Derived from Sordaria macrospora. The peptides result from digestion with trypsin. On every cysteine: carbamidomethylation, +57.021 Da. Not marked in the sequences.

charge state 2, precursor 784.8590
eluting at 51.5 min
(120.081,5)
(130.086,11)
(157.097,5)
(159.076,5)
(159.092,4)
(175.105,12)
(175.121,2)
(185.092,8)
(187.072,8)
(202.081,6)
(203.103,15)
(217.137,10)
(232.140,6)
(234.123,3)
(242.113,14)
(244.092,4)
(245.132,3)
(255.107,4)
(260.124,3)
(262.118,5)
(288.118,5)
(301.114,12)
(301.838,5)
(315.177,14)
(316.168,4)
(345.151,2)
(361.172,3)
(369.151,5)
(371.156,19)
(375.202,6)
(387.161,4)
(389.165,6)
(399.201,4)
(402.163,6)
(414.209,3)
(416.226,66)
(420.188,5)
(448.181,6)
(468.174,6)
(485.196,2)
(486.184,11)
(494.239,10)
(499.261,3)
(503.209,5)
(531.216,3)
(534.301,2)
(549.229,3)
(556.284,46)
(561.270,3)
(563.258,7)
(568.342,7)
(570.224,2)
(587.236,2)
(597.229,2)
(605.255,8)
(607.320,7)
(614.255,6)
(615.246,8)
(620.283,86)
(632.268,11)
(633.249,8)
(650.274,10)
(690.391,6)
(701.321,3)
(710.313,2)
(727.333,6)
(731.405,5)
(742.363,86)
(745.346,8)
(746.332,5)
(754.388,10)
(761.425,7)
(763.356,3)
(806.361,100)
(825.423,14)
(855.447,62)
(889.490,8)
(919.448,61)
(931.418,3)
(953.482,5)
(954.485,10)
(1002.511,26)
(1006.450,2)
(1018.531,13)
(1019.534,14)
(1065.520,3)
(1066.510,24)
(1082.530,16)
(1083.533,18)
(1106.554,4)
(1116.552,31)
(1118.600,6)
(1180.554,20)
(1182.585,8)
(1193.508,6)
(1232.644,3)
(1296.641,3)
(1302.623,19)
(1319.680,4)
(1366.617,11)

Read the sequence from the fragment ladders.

Precursor record: m/z 784.8590 | charge 2+ | neutral mass 1567.703 Da.

y series from the C-terminal end, starting value H2O + H+ (19.018):
y1 175.121: +156.103 = R
y2 232.140: +57.019 = G
y4 416.226: +184.086 = perhaps P + S (order unknown)
y5 563.258: +147.032 = M(+15.99)
y6 620.283: +57.025 = G
y7 806.361: +186.078 = W
y8 919.448: +113.087 = L/I
y9 1066.510: +147.062 = F
y10 1180.554: +114.044 = N
y ion 1366.617: +186.063 = perhaps W, or A + D, or E + G (order unknown)
From the final y ion to the whole peptide (MH+): 202.09 = perhaps A + M, or T + T (order unknown)

In the b series, reading runs from the N-terminus and begins at a proton (1.007):
b2 203.103: +202.096 = perhaps A + M, or T + T (order unknown)
b3 260.124: +57.021 = G
b4 389.165: +129.041 = E
b5 503.209: +114.044 = N
b6 650.274: +147.065 = F
b7 763.356: +113.082 = L/I
b9 1006.450: +243.094 = perhaps D + Q, or E + N, or G + W (order unknown)

Partial sequence: {202.096}GENFLWGM[Oxidation]{184.086}GR. I and L are not distinguished.

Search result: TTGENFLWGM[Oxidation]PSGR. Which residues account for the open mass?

TT weighs 202.095, for the gap of 202.096.
PS weighs 184.085, for the gap of 184.086.
The whole peptide comes to 1567.709 Da, against 1567.703 measured.

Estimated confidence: 99%
Annotation: 175.121 y(1)+, 232.140 y(2)+, 416.226 y(4)+, 563.258 y(5)+, 620.283 y(6)+, 806.361 y(7)+, 919.448 y(8)+, 1066.510 y(9)+, 1180.554 y(10)+, 1366.617 y(12)+, 203.103 b(2)+, 260.124 b(3)+, 389.165 b(4)+, 503.209 b(5)+, 650.274 b(6)+, 763.356 b(7)+, 1006.450 b(9)+, 399.201 y(4)-NH3+, 499.261 y(5)-CH4SO+, 556.284 y(6)-CH4SO+, 742.363 y(7)-CH4SO+, 855.447 y(8)-CH4SO+, 1002.511 y(9)-CH4SO+, 1116.552 y(10)-CH4SO+, 1302.623 y(12)-CH4SO+, 185.092 b(2)-H2O+, 242.113 b(3)-H2O+, 371.156 b(4)-H2O+, 485.196 b(5)-H2O+, 486.184 b(5)-NH3+, 632.268 b(6)-H2O+, 633.249 b(6)-NH3+, 745.346 b(7)-H2O+, 746.332 b(7)-NH3+, 931.418 b(8)-H2O+, 175.105 a(2)+, 361.172 a(4)+, 159.076 TG internal, 187.072 GE internal, 234.123 NF-CO internal, 244.092 EN internal, 262.118 NF internal, 288.118 TGE internal, 301.114 GEN internal, 375.202 NFL internal, 402.163 TGEN internal, 448.181 GENF internal, 120.081 immonium F, 159.092 immonium W
Further peaks fit a co-eluting peptide: NASNVEQAFLTM[Oxidation]AR (2+), giving 387.161 b(4)+, 494.239 y(4)+, 607.320 y(5)+, 754.388 y(6)+, 825.423 y(7)+, 953.482 y(8)+, 1082.530 y(9)+